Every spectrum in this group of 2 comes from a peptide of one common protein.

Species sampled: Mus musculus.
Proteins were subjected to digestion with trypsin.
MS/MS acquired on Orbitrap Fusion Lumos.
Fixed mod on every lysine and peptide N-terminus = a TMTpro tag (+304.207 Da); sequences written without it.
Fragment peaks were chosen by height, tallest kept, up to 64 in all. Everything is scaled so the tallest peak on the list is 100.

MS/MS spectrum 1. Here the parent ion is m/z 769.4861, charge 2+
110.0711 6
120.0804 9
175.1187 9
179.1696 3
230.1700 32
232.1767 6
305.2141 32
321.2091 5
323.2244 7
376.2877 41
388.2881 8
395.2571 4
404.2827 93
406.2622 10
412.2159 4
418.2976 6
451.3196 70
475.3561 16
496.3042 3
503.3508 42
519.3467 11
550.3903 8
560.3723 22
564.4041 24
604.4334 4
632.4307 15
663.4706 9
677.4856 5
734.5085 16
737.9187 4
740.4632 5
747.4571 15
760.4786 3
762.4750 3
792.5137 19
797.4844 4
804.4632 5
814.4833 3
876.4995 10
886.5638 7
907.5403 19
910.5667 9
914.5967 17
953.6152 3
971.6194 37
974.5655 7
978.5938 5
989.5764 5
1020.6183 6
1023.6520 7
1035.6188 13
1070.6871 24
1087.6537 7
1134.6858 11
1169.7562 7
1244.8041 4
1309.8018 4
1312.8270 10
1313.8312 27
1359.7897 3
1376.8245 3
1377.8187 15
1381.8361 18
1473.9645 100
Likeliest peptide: VVGPM(ox)GLLK (high, 99%)
Assigned peaks:
110.0711 6 n/a
120.0804 9 n/a
175.1187 9 n/a
179.1696 3 n/a
230.1700 32 n/a
232.1767 6 n/a
305.2141 32 whole tag
321.2091 5 n/a
323.2244 7 n/a
376.2877 41 a1
388.2881 8 n/a
395.2571 4 n/a
404.2827 93 b1
406.2622 10 n/a
412.2159 4 n/a
418.2976 6 n/a
451.3196 70 y1
475.3561 16 a2
496.3042 3 n/a
503.3508 42 b2
519.3467 11 n/a
550.3903 8 n/a
560.3723 22 b3
564.4041 24 y2
604.4334 4 n/a
632.4307 15 n/a
663.4706 9 n/a
677.4856 5 y3
734.5085 16 y4
737.9187 4 n/a
740.4632 5 b5-CH4SO
747.4571 15 n/a
760.4786 3 prec-H2O++
762.4750 3 n/a
792.5137 19 n/a
797.4844 4 b6-CH4SO
804.4632 5 b5
814.4833 3 n/a
876.4995 10 n/a
886.5638 7 n/a
907.5403 19 n/a
910.5667 9 b7-CH4SO
914.5967 17 y6-CH4SO
953.6152 3 n/a
971.6194 37 y7-CH4SO
974.5655 7 b7
978.5938 5 y6
989.5764 5 n/a
1020.6183 6 n/a
1023.6520 7 b8-CH4SO
1035.6188 13 y7
1070.6871 24 y8-CH4SO
1087.6537 7 b8
1134.6858 11 y8
1169.7562 7 n/a
1244.8041 4 n/a
1309.8018 4 n/a
1312.8270 10 n/a
1313.8312 27 n/a
1359.7897 3 n/a
1376.8245 3 n/a
1377.8187 15 n/a
1381.8361 18 n/a
1473.9645 100 n/a

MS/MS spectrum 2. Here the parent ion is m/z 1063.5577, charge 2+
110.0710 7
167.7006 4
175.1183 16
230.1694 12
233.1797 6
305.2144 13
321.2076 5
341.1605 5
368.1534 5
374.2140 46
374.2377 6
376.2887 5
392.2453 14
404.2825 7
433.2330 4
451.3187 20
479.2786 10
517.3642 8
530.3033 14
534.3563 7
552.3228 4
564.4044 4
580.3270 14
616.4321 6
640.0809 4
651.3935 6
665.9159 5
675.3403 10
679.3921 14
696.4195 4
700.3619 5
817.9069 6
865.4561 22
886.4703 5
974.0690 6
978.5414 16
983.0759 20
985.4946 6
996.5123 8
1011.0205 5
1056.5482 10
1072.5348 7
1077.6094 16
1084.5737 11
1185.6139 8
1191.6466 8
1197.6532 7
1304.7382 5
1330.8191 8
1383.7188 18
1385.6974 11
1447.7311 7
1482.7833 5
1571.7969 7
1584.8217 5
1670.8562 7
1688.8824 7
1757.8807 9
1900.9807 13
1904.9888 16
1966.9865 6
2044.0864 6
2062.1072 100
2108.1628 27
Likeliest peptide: SSTVGEIVNLM(ox)SVDAQR (high, 99%)
Assigned peaks:
110.0710 7 n/a
167.7006 4 n/a
175.1183 16 y1
230.1694 12 n/a
233.1797 6 n/a
305.2144 13 whole tag
321.2076 5 n/a
341.1605 5 n/a
368.1534 5 n/a
374.2140 46 y3
374.2377 6 n/a
376.2887 5 n/a
392.2453 14 b1
404.2825 7 n/a
433.2330 4 n/a
451.3187 20 n/a
479.2786 10 b2
517.3642 8 n/a
530.3033 14 n/a
534.3563 7 n/a
552.3228 4 n/a
564.4044 4 n/a
580.3270 14 b3
616.4321 6 n/a
640.0809 4 n/a
651.3935 6 n/a
665.9159 5 n/a
675.3403 10 y6
679.3921 14 b4
696.4195 4 n/a
700.3619 5 n/a
817.9069 6 n/a
865.4561 22 b6
886.4703 5 n/a
974.0690 6 n/a
978.5414 16 b7
983.0759 20 n/a
985.4946 6 n/a
996.5123 8 n/a
1011.0205 5 n/a
1056.5482 10 n/a
1072.5348 7 n/a
1077.6094 16 b8
1084.5737 11 y10-CH4SO
1185.6139 8 n/a
1191.6466 8 b9
1197.6532 7 y11-CH4SO
1304.7382 5 b10
1330.8191 8 n/a
1383.7188 18 y13-CH4SO
1385.6974 11 n/a
1447.7311 7 y13
1482.7833 5 y14-CH4SO
1571.7969 7 n/a
1584.8217 5 n/a
1670.8562 7 n/a
1688.8824 7 n/a
1757.8807 9 n/a
1900.9807 13 n/a
1904.9888 16 n/a
1966.9865 6 n/a
2044.0864 6 n/a
2062.1072 100 n/a
2108.1628 27 n/a

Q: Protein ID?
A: Multidrug resistance-associated protein 1 (Abcc1, O35379).